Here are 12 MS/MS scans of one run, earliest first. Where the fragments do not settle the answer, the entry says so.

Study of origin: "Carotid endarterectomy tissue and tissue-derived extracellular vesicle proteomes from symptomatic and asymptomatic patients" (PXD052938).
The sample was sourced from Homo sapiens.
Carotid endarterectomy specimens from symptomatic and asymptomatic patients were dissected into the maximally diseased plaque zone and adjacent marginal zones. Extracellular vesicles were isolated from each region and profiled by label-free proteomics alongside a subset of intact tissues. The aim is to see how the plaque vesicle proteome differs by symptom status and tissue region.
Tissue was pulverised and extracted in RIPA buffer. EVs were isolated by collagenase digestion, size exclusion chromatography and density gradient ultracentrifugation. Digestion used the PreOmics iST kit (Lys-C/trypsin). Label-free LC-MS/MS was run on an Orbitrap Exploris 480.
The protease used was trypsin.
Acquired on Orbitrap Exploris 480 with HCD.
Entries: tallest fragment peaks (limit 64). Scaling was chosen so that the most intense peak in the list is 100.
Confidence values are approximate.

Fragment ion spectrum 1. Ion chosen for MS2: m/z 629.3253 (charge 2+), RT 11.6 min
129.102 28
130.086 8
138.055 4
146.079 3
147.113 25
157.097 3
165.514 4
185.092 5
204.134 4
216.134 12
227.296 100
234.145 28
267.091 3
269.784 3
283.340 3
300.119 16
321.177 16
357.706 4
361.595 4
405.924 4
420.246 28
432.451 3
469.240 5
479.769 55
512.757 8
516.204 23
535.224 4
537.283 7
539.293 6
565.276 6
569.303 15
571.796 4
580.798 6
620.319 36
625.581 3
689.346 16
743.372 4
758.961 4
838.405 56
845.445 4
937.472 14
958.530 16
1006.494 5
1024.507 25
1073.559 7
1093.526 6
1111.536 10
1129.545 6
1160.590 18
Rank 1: PSDLRPGDVSSK 99%
Precursor mass error: -0.0 ppm
Precursor neutral mass: 1256.636 Da
Residues the ladder does not order: P6-D8
Peak assignments:
838.41 → b8
479.77 → y9^2+
620.32 → prec-18^2+
420.25 → y4
129.10 → y1-18
234.15 → y2
1024.51 → b10
147.11 → y1
1160.59 → y11
321.18 → y3
300.12 → b3
958.53 → y9
689.35 → y7
569.30 → b5
937.47 → b9
216.13 → y2-18
1111.54 → b11
130.09 → y1-17
512.76 → b10^2+
1073.56 → y10
537.28 → y10^2+
580.80 → y11^2+
1093.53 → b11-18
1006.49 → b10-18
469.24 → b9^2+
185.09 → b2
845.45 → y8
571.80 → y11-18^2+
157.10 → a2

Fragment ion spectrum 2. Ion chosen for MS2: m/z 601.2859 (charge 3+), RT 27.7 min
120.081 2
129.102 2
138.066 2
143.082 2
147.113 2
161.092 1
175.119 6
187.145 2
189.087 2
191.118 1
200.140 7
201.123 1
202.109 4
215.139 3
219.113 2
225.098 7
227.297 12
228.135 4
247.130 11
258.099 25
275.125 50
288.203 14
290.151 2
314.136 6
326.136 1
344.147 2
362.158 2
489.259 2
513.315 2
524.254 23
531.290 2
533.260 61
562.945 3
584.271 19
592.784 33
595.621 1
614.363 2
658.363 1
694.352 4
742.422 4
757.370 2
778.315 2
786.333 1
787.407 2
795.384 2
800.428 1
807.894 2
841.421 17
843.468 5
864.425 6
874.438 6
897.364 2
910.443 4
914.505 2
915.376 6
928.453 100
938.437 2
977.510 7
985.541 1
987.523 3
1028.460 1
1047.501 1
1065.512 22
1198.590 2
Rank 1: KC(cam)STSPLLEAC(triox)EFLR 35%
Precursor neutral mass: 1800.836 Da
Peak assignments:
288.20 → y2
175.12 → y1
915.38 → y7
120.08 → Imm-F
897.36 → y7-18
757.37 → y13^2+
595.62 → prec-17^3+
1028.46 → y8
786.33 → y6

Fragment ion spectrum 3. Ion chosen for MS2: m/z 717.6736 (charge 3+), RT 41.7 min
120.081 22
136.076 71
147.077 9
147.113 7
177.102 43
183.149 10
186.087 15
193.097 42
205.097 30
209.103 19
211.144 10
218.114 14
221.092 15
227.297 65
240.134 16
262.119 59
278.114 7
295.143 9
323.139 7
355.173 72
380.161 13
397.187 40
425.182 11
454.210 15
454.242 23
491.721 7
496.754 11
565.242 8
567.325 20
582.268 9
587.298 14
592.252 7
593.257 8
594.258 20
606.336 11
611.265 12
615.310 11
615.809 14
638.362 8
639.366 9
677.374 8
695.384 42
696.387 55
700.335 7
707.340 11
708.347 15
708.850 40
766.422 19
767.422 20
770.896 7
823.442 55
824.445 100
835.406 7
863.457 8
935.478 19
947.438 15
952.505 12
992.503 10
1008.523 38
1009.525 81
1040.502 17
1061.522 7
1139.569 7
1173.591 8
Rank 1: ASVPTIQDQASAM(ox)QLSQ(deam)C(cam)AK 75%
Precursor neutral mass: 2149.999 Da
Peak assignments:
594.26 → y5
240.13 → b3-18
947.44 → y17^2+
707.34 → y6
491.72 → y8^2+
835.41 → y7
147.11 → y1

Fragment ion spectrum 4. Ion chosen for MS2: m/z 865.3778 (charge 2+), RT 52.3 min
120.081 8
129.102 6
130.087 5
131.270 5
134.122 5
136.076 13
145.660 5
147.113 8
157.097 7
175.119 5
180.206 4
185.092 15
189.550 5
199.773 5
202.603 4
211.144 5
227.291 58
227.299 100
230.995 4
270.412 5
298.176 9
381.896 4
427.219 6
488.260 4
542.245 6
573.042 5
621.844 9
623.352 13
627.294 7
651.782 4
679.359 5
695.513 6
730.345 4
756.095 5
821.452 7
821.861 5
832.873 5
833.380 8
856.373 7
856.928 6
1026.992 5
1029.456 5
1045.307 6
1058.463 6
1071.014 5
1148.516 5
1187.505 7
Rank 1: SPLEDETDNTWM(ox)FK as its M+1 isotope 80% or SPLEDETDNTW(ox)MFK as its M+1 isotope 20%
The site of the modification is ambiguous.
Precursor neutral mass: 1728.741 Da (M+1 peak)
Peak assignments, taking the likeliest candidate:
185.09 → b2
298.18 → b3
147.11 → y1
120.08 → Imm-F
833.38 → prec-64^2+ M+1
157.10 → a2
1187.51 → y9
627.29 → y4
427.22 → b4
1058.46 → y8
129.10 → y1-18
542.25 → b5
832.87 → prec-64^2+
130.09 → y1-17

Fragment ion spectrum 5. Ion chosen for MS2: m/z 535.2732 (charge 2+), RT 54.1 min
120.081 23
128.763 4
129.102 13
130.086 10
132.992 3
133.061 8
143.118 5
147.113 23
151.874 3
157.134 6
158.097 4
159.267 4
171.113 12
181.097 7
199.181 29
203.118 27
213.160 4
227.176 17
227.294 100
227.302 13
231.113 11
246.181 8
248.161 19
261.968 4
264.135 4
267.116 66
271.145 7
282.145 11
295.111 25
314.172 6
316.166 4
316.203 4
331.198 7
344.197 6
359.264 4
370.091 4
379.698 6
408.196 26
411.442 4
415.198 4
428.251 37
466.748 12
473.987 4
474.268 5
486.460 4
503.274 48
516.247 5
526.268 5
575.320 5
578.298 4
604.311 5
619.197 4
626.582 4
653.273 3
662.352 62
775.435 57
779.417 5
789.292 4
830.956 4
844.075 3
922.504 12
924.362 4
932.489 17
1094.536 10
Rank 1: M(ox)FLSFPT(-h2o)TK 85%
Precursor mass error: +0.4 ppm
Precursor neutral mass: 1068.532 Da
Residues the ladder does not order: none
Peak assignments:
267.12 → a2
662.35 → y6
775.44 → y7
503.27 → prec-64^2+
428.25 → y4
408.20 → b3
295.11 → b2
147.11 → y1
120.08 → Imm-F
248.16 → y2
129.10 → y1-18
922.50 → y8
231.11 → b2-64
282.15 → PT(-h2o)T internal
130.09 → y1-17
331.20 → y3
181.10 → PT(-h2o) internal
344.20 → b3-64
314.17 → y3-17
575.32 → y5
526.27 → prec-18^2+
578.30 → b5-64
264.14 → PT(-h2o)T-18 internal
415.20 → SFPT(-h2o) internal

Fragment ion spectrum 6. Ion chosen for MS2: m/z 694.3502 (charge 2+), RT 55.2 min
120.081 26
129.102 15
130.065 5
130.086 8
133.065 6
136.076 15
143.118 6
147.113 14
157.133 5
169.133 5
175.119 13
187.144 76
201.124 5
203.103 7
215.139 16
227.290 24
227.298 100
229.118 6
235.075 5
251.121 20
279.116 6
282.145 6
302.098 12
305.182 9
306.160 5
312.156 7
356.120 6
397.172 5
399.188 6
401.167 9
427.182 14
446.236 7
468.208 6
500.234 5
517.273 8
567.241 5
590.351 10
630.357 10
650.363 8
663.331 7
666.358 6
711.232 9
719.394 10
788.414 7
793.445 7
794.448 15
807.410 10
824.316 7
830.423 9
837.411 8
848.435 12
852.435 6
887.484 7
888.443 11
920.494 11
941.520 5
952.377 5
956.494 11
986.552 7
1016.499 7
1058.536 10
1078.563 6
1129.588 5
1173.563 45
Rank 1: TIDD(-h2o)LEETLASAK 60% or TID(-h2o)DLEETLASAK 25%
The site of the modification is ambiguous.
Precursor neutral mass: 1386.686 Da
Peak assignments, taking the likeliest candidate:
187.14 → a2
1173.56 → y11
215.14 → b2
129.10 → y1-18
147.11 → y1
427.18 → b4
848.44 → y8
719.39 → y7
1058.54 → y10
590.35 → y6
305.18 → y3
830.42 → y8-18
130.09 → y1-17
312.16 → b3-18
399.19 → a4
201.12 → y2-17

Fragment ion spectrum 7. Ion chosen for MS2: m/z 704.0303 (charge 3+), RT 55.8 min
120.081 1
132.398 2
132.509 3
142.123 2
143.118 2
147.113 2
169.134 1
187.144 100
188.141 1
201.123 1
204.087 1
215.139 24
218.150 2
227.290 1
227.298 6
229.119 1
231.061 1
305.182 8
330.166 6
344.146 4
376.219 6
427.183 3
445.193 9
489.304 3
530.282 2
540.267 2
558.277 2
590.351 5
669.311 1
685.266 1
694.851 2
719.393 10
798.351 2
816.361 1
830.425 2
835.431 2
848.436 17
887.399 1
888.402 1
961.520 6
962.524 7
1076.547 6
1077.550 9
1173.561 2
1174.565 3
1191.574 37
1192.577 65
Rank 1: VDELTTDLEILKAEIEEK + a sodium ion in place of a proton (+21.982 Da) (site open) 40%
Precursor neutral mass: 2109.069 Da
Peak assignments:
344.15 → b3
427.18 → y3
540.27 → y4
147.11 → y1
530.28 → a5
558.28 → b5
669.31 → y5

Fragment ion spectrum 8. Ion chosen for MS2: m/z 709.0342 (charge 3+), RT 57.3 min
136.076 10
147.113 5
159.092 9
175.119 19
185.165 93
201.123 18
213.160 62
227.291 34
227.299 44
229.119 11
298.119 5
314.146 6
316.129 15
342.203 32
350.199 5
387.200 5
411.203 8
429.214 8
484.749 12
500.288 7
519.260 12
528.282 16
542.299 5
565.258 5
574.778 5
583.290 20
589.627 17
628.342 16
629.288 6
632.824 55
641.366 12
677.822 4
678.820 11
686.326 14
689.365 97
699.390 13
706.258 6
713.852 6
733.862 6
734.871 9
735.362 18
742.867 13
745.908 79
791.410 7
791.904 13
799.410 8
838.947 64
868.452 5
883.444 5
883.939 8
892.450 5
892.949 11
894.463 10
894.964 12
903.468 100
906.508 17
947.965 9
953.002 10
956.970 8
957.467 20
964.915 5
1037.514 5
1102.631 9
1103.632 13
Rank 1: no peptide assigned
Precursor neutral mass: 2124.081 Da

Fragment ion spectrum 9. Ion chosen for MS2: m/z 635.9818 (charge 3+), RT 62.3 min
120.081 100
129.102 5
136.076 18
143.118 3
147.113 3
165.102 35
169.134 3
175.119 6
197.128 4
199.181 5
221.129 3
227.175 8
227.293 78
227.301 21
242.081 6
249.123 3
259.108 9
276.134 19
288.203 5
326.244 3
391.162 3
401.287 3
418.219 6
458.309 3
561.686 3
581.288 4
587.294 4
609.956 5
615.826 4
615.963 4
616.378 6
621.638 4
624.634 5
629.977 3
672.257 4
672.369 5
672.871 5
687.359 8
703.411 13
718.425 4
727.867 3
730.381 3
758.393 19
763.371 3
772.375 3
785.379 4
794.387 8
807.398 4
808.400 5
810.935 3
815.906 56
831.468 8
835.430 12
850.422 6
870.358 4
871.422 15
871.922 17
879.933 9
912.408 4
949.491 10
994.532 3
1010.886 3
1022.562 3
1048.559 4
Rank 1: no peptide assigned
Precursor neutral mass: 1904.924 Da

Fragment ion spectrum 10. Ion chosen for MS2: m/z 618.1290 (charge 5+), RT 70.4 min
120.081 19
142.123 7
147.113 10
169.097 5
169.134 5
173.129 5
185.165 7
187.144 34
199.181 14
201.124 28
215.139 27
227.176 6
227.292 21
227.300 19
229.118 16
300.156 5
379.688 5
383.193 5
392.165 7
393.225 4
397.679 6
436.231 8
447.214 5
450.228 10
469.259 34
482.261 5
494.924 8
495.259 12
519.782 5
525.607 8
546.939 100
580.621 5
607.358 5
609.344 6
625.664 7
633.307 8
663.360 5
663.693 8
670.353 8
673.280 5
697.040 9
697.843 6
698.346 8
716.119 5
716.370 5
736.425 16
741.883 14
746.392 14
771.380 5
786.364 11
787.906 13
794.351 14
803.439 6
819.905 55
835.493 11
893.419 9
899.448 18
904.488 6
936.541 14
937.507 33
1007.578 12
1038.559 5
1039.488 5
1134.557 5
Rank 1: LLSHC(cys)LLVTLAAHLPAEFTPAVHASLDK 40%
Precursor neutral mass: 3085.609 Da
Peak assignments:
469.26 → y9^2+
937.51 → y9
120.08 → Imm-F
899.45 → b7
741.88 → y14^2+
746.39 → b13^2+
199.18 → a2
495.26 → y14^3+ M+1
786.36 → b6
147.11 → y1
450.23 → b7^2+
697.04 → y20^3+
663.69 → y19^3+ M+1
670.35 → y6
494.92 → y14^3+
625.66 → y18^3+
227.18 → b2
519.78 → y10^2+
673.28 → b5
1038.56 → y10
663.36 → y19^3+
393.23 → LAAH internal

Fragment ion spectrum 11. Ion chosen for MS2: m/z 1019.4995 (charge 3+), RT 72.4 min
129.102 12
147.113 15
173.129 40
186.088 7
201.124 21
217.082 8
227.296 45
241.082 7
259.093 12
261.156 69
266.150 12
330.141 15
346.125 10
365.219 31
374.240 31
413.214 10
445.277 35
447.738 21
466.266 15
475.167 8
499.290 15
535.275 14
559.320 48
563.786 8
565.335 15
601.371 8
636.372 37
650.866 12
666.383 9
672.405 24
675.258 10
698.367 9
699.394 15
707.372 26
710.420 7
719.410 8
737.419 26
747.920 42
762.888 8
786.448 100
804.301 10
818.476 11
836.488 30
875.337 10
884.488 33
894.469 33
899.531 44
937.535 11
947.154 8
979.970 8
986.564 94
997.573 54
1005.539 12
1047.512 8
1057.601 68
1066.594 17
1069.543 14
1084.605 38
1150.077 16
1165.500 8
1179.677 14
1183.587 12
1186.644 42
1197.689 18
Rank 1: ELEQVC(cam)N(deam)PIISGLYQGAGGPGPGGFGAQGPK 25% or ELEQVC(cam)NPIISGLYQ(deam)GAGGPGPGGFGAQGPK 15% or ELEQ(deam)VC(cam)NPIISGLYQGAGGPGPGGFGAQGPK 10%
The site of the modification is ambiguous.
Precursor neutral mass: 3055.477 Da
Peak assignments, taking the likeliest candidate:
147.11 → y1
535.28 → y12^2+
1069.54 → y12
1183.59 → y14
129.10 → y1-18
563.79 → y13^2+

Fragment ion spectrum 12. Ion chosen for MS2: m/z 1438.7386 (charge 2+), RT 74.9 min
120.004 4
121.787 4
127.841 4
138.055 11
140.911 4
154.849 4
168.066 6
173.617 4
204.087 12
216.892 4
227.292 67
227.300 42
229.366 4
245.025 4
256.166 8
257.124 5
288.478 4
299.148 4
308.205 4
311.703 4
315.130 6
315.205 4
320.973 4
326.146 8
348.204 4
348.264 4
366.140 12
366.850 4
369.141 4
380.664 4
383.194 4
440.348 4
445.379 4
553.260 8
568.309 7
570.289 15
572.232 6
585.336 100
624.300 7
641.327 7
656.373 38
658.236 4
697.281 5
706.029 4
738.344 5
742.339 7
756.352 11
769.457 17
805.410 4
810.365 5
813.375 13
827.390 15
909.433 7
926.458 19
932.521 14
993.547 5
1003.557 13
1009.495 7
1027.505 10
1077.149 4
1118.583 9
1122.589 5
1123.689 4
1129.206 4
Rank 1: AIAANEADAVTLDAGLVYDAYLAPNNLK 90%
Precursor mass error: +0.8 ppm
Precursor neutral mass: 2875.463 Da
Residues the ladder does not order: A1-A3, A4-E6, L12-Y18, P24-K28
Peak assignments:
585.34 → y5
656.37 → y6
926.46 → b10
769.46 → y7
827.39 → b9
570.29 → b6
932.52 → y8
1003.56 → y9
756.35 → b8
1027.51 → b11
1118.58 → y10
553.26 → b6-17
256.17 → b3
326.15 → PNN internal
909.43 → b10-17
1009.50 → b11-18
641.33 → b7
624.30 → b7-17
568.31 → y5-17
315.13 → ANE internal
1122.59 → b12-18
257.12 → AAN internal
810.37 → b9-17
738.34 → b8-18